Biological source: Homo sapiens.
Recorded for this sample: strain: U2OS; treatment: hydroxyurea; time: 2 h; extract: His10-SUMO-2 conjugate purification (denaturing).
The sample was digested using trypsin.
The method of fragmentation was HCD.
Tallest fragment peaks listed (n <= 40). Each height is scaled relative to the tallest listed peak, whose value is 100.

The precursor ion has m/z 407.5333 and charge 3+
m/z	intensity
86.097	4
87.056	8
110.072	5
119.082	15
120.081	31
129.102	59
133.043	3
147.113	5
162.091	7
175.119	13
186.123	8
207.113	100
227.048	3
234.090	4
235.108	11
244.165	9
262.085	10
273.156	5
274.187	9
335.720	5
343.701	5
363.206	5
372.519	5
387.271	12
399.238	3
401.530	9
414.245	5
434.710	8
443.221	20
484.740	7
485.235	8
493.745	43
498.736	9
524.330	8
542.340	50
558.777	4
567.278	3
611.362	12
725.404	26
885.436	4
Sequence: SFTC(cam)NSHLVR
Est. probability: 99%
Formula: C51H81N17O16S
Calculated monoisotopic mass: 1219.5768 Da
Mass error: +1.0 ppm
Explained intensity: 65%
Bond coverage: 9 of 9
Observed mass: 1219.578 Da
Marked peaks:
immonium L/I	86.097
immonium N	87.056
immonium H	110.072
immonium F	120.081
immonium C(cam)	133.043
y1	175.119
a2	207.113
TC(cam)-CO internal	234.090
b2	235.108
TC(cam) internal	262.085
y2	274.187
y6²⁺	363.206
y3	387.271
prec-H2O³⁺	401.530
y7-NH3²⁺	434.710
y7²⁺	443.221
y8-H2O²⁺	484.740
y8-NH3²⁺	485.235
y8²⁺	493.745
y4	524.330
y9²⁺	567.278
y5	611.362
y6	725.404
y7	885.436